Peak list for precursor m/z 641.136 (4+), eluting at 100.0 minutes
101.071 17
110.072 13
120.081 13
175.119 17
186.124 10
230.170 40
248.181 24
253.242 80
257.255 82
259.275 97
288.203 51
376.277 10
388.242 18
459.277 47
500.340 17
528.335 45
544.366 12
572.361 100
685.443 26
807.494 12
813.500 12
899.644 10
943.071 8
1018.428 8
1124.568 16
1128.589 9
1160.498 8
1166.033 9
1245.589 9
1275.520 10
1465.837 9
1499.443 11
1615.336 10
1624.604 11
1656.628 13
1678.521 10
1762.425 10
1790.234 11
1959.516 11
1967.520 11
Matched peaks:
  175.119 y1 +R
  288.203 y2 +I
  388.242 b2 +[+229.1629]-SA
  459.277 b3 +A
  572.361 b4 +L
  685.443 b5 +I
  813.500 b6 +Q
  544.366 a4
  101.071 immonium Q
  230.170 cleaved tag
Match: [+229.1629]-SAALIQQSTTVK[+229.1629]DK[+229.1629]DIR
Reliability: strong
PTMs: a TMT 6/10/11-plex tag on the N-terminus, a TMT 6/10/11-plex tag on K12 and a TMT 6/10/11-plex tag on K14; Elemental formula: C103[13C]12H200N27[15N]3O34; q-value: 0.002; Source protein: Large ribosomal subunit protein uL6 (MGAL_10B005528, A0A8B6D5A0); Organism: Mytilus galloprovincialis; Stretches of unproven order: S1-A2, Q7-D15

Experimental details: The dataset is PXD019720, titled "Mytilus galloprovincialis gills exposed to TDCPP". Sample origin: Mytilus galloprovincialis. Gill proteins extracted in urea/thiourea/CHAPS, pooled (4 gills), acetone-precipitated, reduced, alkylated, trypsin-digested, TMT6plex-labelled, high-pH reversed-phase fractionated (8 fractions); nanoLC-MS/MS on an LTQ Orbitrap Elite. Sample details: run type: fraction series; material: gills; mixed conditions: control, solvent control (acetone) and TDCPP 10 µg/L at 7 and 28 days; extract: high pH reversed-phase peptide fraction; fraction: fraction 8. Proteins were subjected to digestion with trypsin. Recorded on LTQ Orbitrap Elite.